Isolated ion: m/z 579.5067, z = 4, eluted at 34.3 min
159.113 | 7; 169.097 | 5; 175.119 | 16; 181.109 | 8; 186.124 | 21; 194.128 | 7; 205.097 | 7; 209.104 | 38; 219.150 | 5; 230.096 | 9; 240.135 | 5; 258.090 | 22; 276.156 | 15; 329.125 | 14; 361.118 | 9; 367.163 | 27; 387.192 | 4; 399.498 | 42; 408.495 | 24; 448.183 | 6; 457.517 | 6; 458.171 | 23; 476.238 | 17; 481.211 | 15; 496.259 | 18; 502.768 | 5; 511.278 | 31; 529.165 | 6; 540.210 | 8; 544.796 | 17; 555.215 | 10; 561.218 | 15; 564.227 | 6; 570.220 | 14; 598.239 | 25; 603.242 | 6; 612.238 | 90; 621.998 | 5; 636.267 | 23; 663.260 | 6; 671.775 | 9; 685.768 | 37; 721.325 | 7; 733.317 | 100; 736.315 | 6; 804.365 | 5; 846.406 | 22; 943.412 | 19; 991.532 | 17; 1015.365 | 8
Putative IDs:
1) HAC[Carbamidomethyl]C[Carbamidomethyl]KDEQGHFVLPC[Carbamidomethyl]AEEK 99%
Mods: carbamidomethylation on C3, carbamidomethylation on C4 and carbamidomethylation on C15
Mass error: +2.1 ppm
Share of listed intensity explained: 57%
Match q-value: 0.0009
Protein match: Albumin 1 (alb1, P21848)
Protein positions: 457-475
Residues whose order the peaks leave open: H1-A2, K5-H10, A16-E17, E18-K19
Identified fragments:
733.317 y6
612.238 b10^2
209.104 b2
685.768 b11^2
367.163 y6^2
408.495 b10^3
458.171 int(PC[Carbamidomethyl]AE)
636.267 y5
258.090 int(PC[Carbamidomethyl])
846.406 y7
476.238 y4
276.156 y2
329.125 int(PC[Carbamidomethyl]A)
230.096 int(PC[Carbamidomethyl]-CO)
361.118 int(C[Carbamidomethyl]AE)
181.109 a2
529.165 b4
457.517 b11^3
387.192 y3-H2O

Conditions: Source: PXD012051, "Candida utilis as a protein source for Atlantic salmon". Source species: Salmo salar. The sample: material: blood plasma. Proteins were cut into peptides with trypsin. Data were collected on Q Exactive.